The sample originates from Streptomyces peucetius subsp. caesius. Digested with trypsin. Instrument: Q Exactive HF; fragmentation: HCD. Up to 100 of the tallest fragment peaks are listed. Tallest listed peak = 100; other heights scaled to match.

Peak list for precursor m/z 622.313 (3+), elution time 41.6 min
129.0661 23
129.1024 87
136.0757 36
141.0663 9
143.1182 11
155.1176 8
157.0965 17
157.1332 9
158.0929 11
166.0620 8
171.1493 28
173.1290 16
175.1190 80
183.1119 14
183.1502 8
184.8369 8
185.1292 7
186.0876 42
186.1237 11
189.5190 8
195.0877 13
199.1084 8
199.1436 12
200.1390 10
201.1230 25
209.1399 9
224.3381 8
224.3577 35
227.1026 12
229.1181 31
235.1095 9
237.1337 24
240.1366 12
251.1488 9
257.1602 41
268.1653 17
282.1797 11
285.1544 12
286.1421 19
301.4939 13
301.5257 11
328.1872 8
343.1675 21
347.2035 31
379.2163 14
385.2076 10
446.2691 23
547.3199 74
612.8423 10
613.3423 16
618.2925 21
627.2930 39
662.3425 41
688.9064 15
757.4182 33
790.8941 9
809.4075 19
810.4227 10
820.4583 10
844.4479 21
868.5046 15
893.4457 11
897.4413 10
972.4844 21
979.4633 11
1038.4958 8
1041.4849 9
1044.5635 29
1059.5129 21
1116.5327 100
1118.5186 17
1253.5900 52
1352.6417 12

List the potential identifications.
AGGVEVVHGSYFDTVTAR
Probability correct: 0.99

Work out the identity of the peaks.
y1: 175.1190
y3: 347.2035
y4: 446.2691
y5: 547.3199
y6: 662.3425
y7: 809.4075
y8: 972.4844
y9: 1059.5129
y10: 1116.5327
y11: 1253.5900
y11^2: 627.2930
y12: 1352.6417
y14^2: 790.8941
y17^2: 897.4413
b2: 129.0661
b3: 186.0876
b4: 285.1544
b10: 893.4457
y9-H2O: 1041.4849
y11-H2O^2: 618.2925
b11-H2O: 1038.4958
a3: 158.0929
a4: 257.1602
internal GV-CO: 129.1024
internal GV: 157.0965
internal VV-CO: 171.1493
internal TV-CO: 173.1290
internal TV-H2O: 183.1119
internal HG: 195.0877
internal VV: 199.1436
internal TV: 201.1230
internal VH-CO: 209.1399
internal VE: 229.1181
internal VH: 237.1337
internal GVE: 286.1421
internal VEV: 328.1872
internal GVEV: 385.2076
Imm-Y: 136.0757

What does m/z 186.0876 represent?
Ion: b3. m/z: 186.0876. Corresponds to the first 3 residues (AGG), charge 1+.

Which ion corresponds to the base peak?
mz=1116.5327; ion=y10; description=the last 10 residues (GSYFDTVTAR), charge 1+

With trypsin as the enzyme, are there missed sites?
The peptide contains none.

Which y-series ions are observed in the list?
y1, y3, y4, y5, y6, y7, y8, y9, y10, y11, y12, y14 and y17.